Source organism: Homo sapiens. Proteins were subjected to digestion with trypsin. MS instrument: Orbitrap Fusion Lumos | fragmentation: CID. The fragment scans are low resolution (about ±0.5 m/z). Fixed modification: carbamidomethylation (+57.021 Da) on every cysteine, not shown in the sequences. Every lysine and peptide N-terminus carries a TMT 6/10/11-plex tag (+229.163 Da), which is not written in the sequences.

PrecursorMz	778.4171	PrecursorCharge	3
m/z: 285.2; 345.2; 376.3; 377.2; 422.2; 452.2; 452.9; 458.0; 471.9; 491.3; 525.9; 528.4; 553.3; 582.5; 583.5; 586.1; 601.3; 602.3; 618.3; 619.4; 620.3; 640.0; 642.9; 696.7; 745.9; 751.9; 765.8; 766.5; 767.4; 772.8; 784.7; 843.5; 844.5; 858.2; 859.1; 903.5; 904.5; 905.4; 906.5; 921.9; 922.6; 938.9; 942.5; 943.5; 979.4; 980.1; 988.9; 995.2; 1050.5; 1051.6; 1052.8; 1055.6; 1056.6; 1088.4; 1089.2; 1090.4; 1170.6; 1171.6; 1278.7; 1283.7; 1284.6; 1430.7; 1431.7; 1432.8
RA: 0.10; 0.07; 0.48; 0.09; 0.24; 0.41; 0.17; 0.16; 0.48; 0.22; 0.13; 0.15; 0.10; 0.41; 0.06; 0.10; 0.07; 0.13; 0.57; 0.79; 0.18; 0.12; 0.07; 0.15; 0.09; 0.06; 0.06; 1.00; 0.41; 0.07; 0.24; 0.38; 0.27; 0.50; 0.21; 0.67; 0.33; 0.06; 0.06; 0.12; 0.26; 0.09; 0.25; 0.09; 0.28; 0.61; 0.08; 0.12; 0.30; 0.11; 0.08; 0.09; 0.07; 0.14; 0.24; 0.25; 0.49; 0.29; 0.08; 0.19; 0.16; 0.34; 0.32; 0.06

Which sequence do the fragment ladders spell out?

Neutral mass 2332.229 Da (precursor m/z 778.4171, 3+).

y fragments, read from the C-terminus, starting with one water and one proton (19.018):
y1 376.3: +357.3 = K(+229.16)
y2 491.3: +115.0 = D
y3 619.4: +128.1 = Q
y4 766.5: +147.1 = F
y5 903.5: +137.0 = H
y6 1050.5: +147.0 = F
y8 1278.7: +228.2 = tentatively D + L/I, or E + V, or M + P, or N + N, order unknown
From the last y ion up to MH+: 1054.5 = a gap, not read here

Reading from the N-terminal end, the b series starts at a proton (1.007):
b1 345.2: +344.2 = D with the terminal +229.16
b3 618.3: +273.1 = tentatively C(+57.02) + L/I, or S + W, order unknown
b5 843.5: +225.2 = tentatively P + Q, order unknown
b6 942.5: +99.0 = V
b7 1055.6: +113.1 = L/I
b8 1170.6: +115.0 = D
b9 1283.7: +113.1 = L/I
b10 1430.7: +147.0 = F

Combined: D<gap 273.1><gap 225.2>VLDLFHFQDK. These steps give only the mass of each gap. Any L could be I.

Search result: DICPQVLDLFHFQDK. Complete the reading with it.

Gap 273.1 -> IC(cam) (273.115)
Gap 225.2 -> PQ (225.111)
Whole peptide: calculated 2332.229 Da, measured 2332.229.

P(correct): 0.99
Peak assignments:
376.3  y(1)
491.3  y(2)
619.4  y(3)
766.5  y(4)
903.5  y(5)
452.2  y(5)++
1050.5  y(6)
525.9  y(6)++
582.5  y(7)++
1278.7  y(8)
640.0  y(8)++
696.7  y(9)++
745.9  y(10)++
938.9  y(13)++
995.2  y(14)++
345.2  b(1)
618.3  b(3)
843.5  b(5)
422.2  b(5)++
942.5  b(6)
471.9  b(6)++
1055.6  b(7)
528.4  b(7)++
1170.6  b(8)
586.1  b(8)++
1283.7  b(9)
1430.7  b(10)
784.7  b(11)++
858.2  b(12)++
921.9  b(13)++
979.4  b(14)++
601.3  y(3)-H2O
602.3  y(3)-NH3
377.2  y(1) isotope
620.3  y(3) isotope
767.4  y(4) isotope
844.5  b(5) isotope
904.5  y(5) isotope
943.5  b(6) isotope
1051.6  y(6) isotope
1056.6  b(7) isotope
1171.6  b(8) isotope
1284.6  b(9) isotope
1431.7  b(10) isotope